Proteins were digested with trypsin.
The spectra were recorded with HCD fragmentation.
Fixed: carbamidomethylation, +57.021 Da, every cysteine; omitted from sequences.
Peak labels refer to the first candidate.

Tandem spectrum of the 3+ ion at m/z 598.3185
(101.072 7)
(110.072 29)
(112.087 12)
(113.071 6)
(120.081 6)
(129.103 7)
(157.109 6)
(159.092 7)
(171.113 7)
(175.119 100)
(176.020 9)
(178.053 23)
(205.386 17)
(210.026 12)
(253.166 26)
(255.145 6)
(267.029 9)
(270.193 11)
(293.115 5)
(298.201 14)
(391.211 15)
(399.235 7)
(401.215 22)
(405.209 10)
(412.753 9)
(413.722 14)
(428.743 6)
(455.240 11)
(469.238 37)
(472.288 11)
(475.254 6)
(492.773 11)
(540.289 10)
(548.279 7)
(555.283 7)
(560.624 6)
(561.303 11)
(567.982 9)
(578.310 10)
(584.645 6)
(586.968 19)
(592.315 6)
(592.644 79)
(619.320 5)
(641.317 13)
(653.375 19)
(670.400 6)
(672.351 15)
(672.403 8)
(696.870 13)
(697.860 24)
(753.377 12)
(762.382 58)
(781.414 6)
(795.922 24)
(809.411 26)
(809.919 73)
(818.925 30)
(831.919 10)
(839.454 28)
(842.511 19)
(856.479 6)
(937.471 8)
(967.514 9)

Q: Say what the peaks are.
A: 175.12 [y1], 592.64 [parent-NH3+++], 809.92 [b12++], 762.38 [y11++], 469.24 [b7++], 110.07 [imm(H)], 839.45 [y6-NH3], 253.17 [b2-NH3], 809.41 [b6], 697.86 [y10++], 401.22 [y3], 653.38 [y5-NH3], 672.35 [b5], 696.87 [b10++], 641.32 [y9++], 112.09 [imm(R-NH3)], 753.38 [y11-H2O++], 270.19 [b2], 561.30 [y8++], 492.77 [y7++], 831.92 [y12-NH3++], 405.21 [b6++], 540.29 [y4-NH3], 967.51 [y7-NH3], 937.47 [b7], 101.07 [imm(Q)], 399.24 [b3], 159.09 [imm(W)], 560.62 [y12+++], 856.48 [y6], 428.74 [y6++], 781.41 [a6], 157.11 [y1-H2O], 592.32 [parent-H2O+++], 670.40 [y5]

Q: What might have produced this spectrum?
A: LRELCHQWLRPER - firm